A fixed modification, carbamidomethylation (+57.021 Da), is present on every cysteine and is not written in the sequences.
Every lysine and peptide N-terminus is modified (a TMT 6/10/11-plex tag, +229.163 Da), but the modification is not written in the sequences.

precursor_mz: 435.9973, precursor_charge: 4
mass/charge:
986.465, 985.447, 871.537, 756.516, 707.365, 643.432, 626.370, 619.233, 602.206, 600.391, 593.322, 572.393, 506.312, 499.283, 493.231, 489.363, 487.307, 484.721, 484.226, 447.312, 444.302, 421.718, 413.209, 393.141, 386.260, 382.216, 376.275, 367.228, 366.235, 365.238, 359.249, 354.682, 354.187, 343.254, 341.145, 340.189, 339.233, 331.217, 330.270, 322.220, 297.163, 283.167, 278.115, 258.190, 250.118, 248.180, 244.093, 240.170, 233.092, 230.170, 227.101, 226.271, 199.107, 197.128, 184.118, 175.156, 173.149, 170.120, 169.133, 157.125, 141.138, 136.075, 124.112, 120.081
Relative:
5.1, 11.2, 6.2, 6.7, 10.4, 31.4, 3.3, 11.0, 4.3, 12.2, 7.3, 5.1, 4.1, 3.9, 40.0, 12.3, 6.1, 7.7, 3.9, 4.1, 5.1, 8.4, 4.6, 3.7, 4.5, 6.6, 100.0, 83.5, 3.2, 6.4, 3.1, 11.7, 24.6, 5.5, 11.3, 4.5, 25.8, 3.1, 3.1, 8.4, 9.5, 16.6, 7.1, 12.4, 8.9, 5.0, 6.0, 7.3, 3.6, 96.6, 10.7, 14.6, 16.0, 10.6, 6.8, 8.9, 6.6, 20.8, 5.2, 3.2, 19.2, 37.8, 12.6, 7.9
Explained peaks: y1 = 376.275; y2 = 489.363; y3 = 572.393; y4 = 643.432; y4++ = 322.220; y5 = 756.516; y6 = 871.537; b1 = 367.228; b1++ = 184.118; b3 = 593.322; b3++ = 297.163; b4 = 707.365; b4++ = 354.187; b6 = 985.447; b6++ = 493.231; y1-NH3 = 359.249; b6-H2O++ = 484.226; b6-NH3++ = 484.721; a1 = 339.233; internal-T[Dehydrated]L-CO = 169.133; internal-T[Dehydrated]L = 197.128; internal-PE-CO = 199.107; internal-PE = 227.101; internal-EN = 244.093; internal-NY-CO = 250.118; internal-NY = 278.115; internal-PEN = 341.145; internal-NYD = 393.141; internal-PENYD = 619.233; immonium Y = 136.075; cleaved tag = 230.170
Hits:
#1 HPENYDLAT[Dehydrated]LK, probability 0.90
Mods: dehydration on T9
Molecular formula: C74[13C]8H127N17[15N]2O22
Precursor mass error: -0.6 ppm
Explained intensity: 72%
Cleavages seen: 9 of 10
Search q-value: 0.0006

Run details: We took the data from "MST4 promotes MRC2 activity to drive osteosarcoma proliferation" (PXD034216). The sample derives from Homo sapiens. Conditions of this sample: strain: SaOS-2; material: osteosarcoma cells; tmt mix: MST4 overexpression and empty vector control, three replicates each. The proteins were cleaved with trypsin. MS/MS on Orbitrap Fusion, fragmentation by HCD.